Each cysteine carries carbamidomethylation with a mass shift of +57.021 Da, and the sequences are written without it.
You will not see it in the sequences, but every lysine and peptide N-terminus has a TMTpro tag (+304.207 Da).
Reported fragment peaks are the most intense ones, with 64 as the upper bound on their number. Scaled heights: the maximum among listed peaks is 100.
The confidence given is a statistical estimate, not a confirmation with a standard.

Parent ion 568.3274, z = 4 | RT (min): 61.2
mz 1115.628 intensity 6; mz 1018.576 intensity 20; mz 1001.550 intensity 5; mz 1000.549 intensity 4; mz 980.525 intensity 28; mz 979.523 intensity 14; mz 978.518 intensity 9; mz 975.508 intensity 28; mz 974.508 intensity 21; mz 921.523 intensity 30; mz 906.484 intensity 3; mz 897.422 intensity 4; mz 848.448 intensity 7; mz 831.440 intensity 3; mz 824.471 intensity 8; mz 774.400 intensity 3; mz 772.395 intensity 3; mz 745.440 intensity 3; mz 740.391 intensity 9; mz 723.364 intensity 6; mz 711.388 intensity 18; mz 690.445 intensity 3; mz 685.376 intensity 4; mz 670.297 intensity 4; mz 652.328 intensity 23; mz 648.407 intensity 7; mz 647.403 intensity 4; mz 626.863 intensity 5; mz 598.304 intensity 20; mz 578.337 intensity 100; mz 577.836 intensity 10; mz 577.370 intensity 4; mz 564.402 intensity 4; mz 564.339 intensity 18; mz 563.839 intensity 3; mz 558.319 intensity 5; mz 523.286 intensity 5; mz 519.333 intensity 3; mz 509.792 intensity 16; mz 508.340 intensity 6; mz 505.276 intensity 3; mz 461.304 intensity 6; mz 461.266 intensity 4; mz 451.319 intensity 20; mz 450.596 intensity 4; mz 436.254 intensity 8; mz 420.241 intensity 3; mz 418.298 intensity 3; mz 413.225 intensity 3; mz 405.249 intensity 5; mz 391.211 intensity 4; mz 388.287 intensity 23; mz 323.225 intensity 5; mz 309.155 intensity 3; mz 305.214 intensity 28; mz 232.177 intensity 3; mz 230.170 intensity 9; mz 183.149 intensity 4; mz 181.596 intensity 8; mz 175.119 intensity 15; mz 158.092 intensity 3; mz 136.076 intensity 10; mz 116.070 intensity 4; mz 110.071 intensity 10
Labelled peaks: 110.071 imm(H), 158.092 y1-17, 175.119 y1, 305.214 cleaved tag, 405.249 PPPL internal, 413.225 y3, 436.254 b1, 461.266 y8^2, 505.276 b2-18, 509.792 y9^2, 523.286 b2, 558.319 y10^2, 578.337 b5^2, 598.304 y5, 626.863 b6^2, 652.328 b3, 711.388 y6, 723.364 b4, 824.471 y7, 921.523 y8, 1001.550 y9-17, 1018.576 y9, 1115.628 y10
Peptide: MSEAKPPPLLGQHTR (99%)
Calculated monoisotopic mass: 2269.2862 Da
Mass error: -2.5 ppm
Intensity explained: 52%
Backbone bonds with an ion: 12 of 14
Protein: Succinyl-CoA:glutarate CoA-transferase (Sugct, Q7TNE1)
Neutral mass: 2269.280 Da
Residues whose order the peaks leave open: G11-Q12, H13-T14

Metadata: This sample is of Mus musculus origin. Mouse liver proteins digested with trypsin, peptides labelled with TMTpro 16-plex, pooled 1:1 across channels, C18 SPE; Orbitrap Eclipse LC-MS with hrMS2, SPS-MS3 or RTS-MS3 acquisition, with or without FAIMS. Sample details: material: liver; mixed channels: liver from 8 mouse strains (129S1/SvImJ, A/J, C57BL/6J, CAST/EiJ, NOD/ShiLtJ, NZO/HlLtJ, PWK/PhJ, WSB/EiJ). The digest was prepared with trypsin. Acquisition details: instrument Orbitrap Eclipse, fragmentation HCD.